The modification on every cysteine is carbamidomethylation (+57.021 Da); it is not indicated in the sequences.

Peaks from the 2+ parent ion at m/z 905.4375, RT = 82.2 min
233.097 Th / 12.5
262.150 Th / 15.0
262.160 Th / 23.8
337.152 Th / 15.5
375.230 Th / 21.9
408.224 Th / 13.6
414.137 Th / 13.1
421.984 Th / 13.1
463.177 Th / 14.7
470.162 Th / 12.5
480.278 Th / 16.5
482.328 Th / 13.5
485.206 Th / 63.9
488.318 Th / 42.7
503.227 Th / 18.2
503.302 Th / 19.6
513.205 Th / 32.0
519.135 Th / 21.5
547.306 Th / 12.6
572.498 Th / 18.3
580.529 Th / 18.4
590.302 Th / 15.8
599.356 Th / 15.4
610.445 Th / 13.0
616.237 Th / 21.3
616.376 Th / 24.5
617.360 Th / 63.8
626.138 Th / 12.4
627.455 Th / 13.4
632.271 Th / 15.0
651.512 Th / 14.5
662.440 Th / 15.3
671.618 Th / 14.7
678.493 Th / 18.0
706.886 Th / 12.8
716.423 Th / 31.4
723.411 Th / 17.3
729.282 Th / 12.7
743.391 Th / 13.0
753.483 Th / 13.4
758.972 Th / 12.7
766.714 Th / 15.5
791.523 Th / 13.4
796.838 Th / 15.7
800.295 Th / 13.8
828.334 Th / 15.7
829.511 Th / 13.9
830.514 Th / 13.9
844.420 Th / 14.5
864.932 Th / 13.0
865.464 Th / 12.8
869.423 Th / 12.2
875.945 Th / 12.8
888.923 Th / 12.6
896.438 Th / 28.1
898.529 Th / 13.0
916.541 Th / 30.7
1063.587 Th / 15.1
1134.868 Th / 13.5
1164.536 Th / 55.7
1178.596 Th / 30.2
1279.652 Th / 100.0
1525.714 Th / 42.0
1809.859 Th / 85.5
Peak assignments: a2 233.097 | y2 262.150 | y3 375.230 | b4-H2O 414.137 | y4 488.318 | b5-H2O 513.205 | y5-H2O 599.356 | y5 617.360 | b6 632.271 | y6 716.423 | b7-H2O 729.282 | y7 829.511 | y7 iso1 830.514 | precursor-H2O(2+) 896.438 | y8-H2O 898.529 | y8 916.541 | y9 1063.587 | y10 1178.596 | y11 1279.652 | precursor 1809.859
Candidate peptides:
1. EMNGVTDM[Oxidation]SLVELLSR (99%)
Theoretical neutral mass: 1808.8648 Da; Precursor error: -2.4 ppm; Backbone bonds with an ion: 10 of 15; From protein: NACHT, LRR and PYD domains-containing protein 9 (NLRP9, Q288C4); Protein positions: 193-208; Taxon: Bos taurus; Observed mass: 1808.860 Da; Order taken from the database: E1-V5, S15-R16

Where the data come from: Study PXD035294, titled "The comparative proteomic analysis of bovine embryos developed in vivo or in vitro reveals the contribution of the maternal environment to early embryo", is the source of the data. The biological material was derived from Bos taurus. Recorded for this sample: material: pool of 4 embryos; time: 8-12 cell stage. Peptides were produced with trypsin as the protease. Instrument: timsTOF.